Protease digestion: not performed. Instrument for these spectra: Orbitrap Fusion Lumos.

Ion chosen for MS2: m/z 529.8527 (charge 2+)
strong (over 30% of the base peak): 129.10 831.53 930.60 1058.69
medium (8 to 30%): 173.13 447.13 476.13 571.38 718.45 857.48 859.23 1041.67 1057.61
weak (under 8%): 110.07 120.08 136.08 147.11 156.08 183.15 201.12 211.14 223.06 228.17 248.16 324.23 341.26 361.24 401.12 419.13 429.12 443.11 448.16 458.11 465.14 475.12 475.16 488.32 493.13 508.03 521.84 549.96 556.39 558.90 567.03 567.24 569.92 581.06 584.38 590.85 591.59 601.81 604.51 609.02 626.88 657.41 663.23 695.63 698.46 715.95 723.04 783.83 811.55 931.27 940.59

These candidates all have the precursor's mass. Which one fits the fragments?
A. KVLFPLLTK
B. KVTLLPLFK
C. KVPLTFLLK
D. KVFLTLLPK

(A)
Totals of matched b and y ions: 12 for A, 4 for B, 4 for C and 6 for D.

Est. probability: 0.99
Marked peaks:
- p, 1058.69
- y(7), 831.53
- y(1)-H2O, 129.10
- y(8), 930.60
- y(5), 571.38
- y(6), 718.45
- y(2), 248.16
- y(1), 147.11
- b(2), 228.17
- b(2)-NH3, 211.14
- b(3)-NH3, 324.23
- imm(F), 120.08
- b(7), 811.55
- y(3), 361.24
- b(6), 698.46
- b(4), 488.32
- b(3), 341.26